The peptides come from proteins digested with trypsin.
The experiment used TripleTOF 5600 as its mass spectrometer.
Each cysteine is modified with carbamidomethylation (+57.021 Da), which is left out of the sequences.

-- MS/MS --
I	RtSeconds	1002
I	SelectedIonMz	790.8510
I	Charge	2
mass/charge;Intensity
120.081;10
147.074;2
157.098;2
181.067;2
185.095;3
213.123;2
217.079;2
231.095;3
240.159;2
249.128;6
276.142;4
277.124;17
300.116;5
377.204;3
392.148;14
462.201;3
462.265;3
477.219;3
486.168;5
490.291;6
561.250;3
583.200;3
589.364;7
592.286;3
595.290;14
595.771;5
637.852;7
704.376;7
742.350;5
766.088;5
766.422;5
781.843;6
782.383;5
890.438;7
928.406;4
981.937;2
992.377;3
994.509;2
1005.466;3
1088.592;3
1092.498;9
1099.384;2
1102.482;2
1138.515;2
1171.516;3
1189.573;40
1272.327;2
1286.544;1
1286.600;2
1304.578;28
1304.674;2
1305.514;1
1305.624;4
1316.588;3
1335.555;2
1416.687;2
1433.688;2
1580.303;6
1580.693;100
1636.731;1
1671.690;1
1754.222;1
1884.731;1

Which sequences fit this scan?
1) FEDPSDGEDVLTEK - 0.99

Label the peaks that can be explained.
y(3) = 377.204, y(4) = 490.291, y(5) = 589.364, y(6) = 704.376, y(8) = 890.438, y(9) = 1005.466, y(10) = 1092.498, y(11) = 1189.573, y(11)++ = 595.290, y(12) = 1304.578, b(2) = 277.124, b(3) = 392.148, y(12)-H2O = 1286.600, prec-H2O++ = 781.843, prec = 1580.693, internal-PS-CO = 157.098, internal-PS = 185.095, Imm-F = 120.081

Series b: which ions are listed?
b2 and b3.

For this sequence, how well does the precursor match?
The error is -1.0 ppm relative to the theoretical m/z of 790.8518.